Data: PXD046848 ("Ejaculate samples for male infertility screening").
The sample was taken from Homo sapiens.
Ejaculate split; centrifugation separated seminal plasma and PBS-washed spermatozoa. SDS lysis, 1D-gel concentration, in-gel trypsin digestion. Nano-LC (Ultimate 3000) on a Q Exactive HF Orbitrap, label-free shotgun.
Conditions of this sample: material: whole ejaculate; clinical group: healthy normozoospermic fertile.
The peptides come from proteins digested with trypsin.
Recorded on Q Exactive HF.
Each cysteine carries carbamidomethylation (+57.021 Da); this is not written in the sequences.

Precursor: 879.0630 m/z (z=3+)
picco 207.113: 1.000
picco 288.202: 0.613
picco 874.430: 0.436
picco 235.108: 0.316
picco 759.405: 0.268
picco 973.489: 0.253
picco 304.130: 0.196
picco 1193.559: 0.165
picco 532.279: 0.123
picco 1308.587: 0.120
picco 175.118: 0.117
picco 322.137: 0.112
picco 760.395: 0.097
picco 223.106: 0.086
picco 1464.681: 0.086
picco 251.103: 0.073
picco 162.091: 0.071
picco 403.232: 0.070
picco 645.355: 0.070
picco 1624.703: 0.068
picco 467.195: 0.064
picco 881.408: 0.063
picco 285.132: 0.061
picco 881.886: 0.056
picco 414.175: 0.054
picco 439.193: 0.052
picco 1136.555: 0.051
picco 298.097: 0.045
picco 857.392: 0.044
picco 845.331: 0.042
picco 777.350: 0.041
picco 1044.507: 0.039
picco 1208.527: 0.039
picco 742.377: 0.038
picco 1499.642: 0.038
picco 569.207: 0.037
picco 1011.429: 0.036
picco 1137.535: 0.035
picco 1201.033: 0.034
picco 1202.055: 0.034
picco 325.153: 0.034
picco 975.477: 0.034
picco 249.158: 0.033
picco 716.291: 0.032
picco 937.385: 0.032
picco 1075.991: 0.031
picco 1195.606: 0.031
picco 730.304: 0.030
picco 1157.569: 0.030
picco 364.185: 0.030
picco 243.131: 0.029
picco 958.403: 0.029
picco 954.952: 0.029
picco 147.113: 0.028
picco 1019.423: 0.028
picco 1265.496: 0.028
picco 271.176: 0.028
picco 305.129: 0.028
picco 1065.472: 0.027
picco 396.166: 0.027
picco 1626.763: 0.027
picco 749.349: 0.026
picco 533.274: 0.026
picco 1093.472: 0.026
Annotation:
175.12	y1
288.20	y2
403.23	y3
532.28	y4
645.36	y5
759.41	y6
874.43	y7
973.49	y8
1136.56	y9
1193.56	y10
1308.59	y11
1464.68	y13
1624.70	y14
881.41	y15++
1075.99	y18++
1201.03	y20++
235.11	b2
322.14	b3
1499.64	b13
271.18	y2-NH3
742.38	y6-NH3
857.39	y7-NH3
304.13	b3-H2O
467.20	b4-H2O
207.11	a2
223.11	internal SY-CO
243.13	internal IE
251.10	internal SY
285.13	internal FH
298.10	internal HC
364.19	internal SYI
396.17	internal EFH-H2O
414.18	internal EFH
Putative peptide: SFSYIEFHCGVDGYVDNIEDLR
How sure: very strong, 99%
Molecular formula: C117H167N29O39S
Theoretical neutral mass: 2634.1697 Da
Error: -0.9 ppm
Backbone bonds with an ion: 17 of 21
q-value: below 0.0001
Protein match: Epididymal secretory protein E3-alpha (EDDM3A, Q14507)
Residues: 119-140
Protein's organism: Homo sapiens
Order not shown by the fragments: S1-F2, I5-F7, G10-V11